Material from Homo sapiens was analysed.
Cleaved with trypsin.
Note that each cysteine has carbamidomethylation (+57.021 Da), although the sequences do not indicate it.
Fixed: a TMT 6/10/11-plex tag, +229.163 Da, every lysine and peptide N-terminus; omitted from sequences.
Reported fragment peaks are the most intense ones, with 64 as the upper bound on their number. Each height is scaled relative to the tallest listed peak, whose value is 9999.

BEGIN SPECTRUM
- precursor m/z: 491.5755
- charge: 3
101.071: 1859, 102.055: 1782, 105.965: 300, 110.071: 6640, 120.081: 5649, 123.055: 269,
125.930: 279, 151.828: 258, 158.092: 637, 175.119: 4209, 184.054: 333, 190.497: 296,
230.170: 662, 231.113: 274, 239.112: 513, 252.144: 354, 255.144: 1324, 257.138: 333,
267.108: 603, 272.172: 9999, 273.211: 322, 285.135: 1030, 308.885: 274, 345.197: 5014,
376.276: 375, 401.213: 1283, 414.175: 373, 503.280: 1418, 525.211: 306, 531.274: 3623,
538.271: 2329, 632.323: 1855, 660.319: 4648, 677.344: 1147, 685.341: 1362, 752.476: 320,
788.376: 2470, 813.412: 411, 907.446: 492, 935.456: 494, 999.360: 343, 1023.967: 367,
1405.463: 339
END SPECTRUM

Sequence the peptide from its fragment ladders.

In neutral form, the 3+ precursor at m/z 491.5755 has a mass of 1471.705 Da.

y series from the C-terminal end, starting value H2O + H+ (19.018):
y1 175.119: +156.101 = R
y2 272.172: +97.053 = P
y3 401.213: +129.041 = perhaps E
y4 538.271: +137.058 = H
y5 685.341: +147.070 = F
The whole peptide (MH+) lies 787.37 above the last y ion, matching unidentified residues

b series read N-terminus first; origin at a proton (1.007):
b1 345.197: +344.190 = D with the terminal +229.16
b2 531.274: +186.077 = W
b3 660.319: +129.045 = E
b4 788.376: +128.057 = Q
b5 935.456: +147.080 = F

What the steps support is DWEQFH<gap 129.041>PR; they leave the rest open.

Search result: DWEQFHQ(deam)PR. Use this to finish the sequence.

Q(deam) accounts for the 129.041 gap (calc. 129.043).
Calculated mass 1471.705 Da; observed 1471.705 Da.

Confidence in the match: 99%
Annotation: 101.071 is immonium Q | 102.055 is immonium E | 110.071 is immonium H | 120.081 is immonium F | 158.092 is y1-NH3 | 175.119 is y1 | 230.170 is cleaved tag | 239.112 is int HQ(deam)-CO | 255.144 is y2-NH3 | 257.138 is int FH-CO | 267.108 is int HQ(deam) | 272.172 is y2 | 285.135 is int FH | 345.197 is b1 | 401.213 is y3 | 414.175 is int FHQ(deam) | 503.280 is a2 | 531.274 is b2 | 538.271 is y4 | 632.323 is a3 | 660.319 is b3 | 685.341 is y5 | 788.376 is b4 | 907.446 is a5 | 935.456 is b5